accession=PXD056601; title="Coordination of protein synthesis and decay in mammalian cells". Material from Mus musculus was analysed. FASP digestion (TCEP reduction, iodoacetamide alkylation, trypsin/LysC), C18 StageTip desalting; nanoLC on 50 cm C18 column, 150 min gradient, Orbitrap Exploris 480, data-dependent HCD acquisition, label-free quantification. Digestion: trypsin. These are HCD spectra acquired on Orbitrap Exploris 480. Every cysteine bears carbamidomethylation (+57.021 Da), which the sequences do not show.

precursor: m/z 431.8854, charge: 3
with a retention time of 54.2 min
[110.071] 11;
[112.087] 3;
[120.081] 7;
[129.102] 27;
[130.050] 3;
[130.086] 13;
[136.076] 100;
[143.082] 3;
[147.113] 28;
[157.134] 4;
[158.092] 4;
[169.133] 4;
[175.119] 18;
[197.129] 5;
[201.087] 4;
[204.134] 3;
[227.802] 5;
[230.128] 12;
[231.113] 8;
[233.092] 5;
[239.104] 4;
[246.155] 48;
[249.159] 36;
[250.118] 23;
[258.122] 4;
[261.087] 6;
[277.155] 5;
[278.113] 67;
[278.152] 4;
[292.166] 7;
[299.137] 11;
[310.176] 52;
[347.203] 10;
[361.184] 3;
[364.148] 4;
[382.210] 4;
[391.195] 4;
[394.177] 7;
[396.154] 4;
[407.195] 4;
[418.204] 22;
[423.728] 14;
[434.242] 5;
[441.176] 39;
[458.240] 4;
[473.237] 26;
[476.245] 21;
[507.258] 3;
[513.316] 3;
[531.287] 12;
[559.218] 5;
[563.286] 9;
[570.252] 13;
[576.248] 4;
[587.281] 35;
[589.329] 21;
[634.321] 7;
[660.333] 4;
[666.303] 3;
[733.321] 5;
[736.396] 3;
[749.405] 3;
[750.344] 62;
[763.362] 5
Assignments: 175.119 y1 +R, 246.155 y2 +A, 361.184 y3 +D, 418.204 y4 +G, 531.287 y5 +L, 660.333 y6 +E, 434.242 b4, 563.286 b5 +E, 634.321 b6 +A, 763.362 b7 +E, 158.092 y1-NH3, 458.240 b9-H2O^2, 364.148 internal AYE, 112.087 R-NH3 immonium, 136.076 Y immonium
Peptide matches:
  KAAYEAELGDAR (confidence 99%)
Modified residues: none
Mass error: -1.3 ppm
Backbone bonds with an ion: 8 of 11
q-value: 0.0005
Source protein: Prelamin-A/C (Lmna, P48678)
Species: Mus musculus
Observed mass: 1292.634 Da
Cleavage: one end was not made by the enzyme
Stretches of unproven order: K1-Y4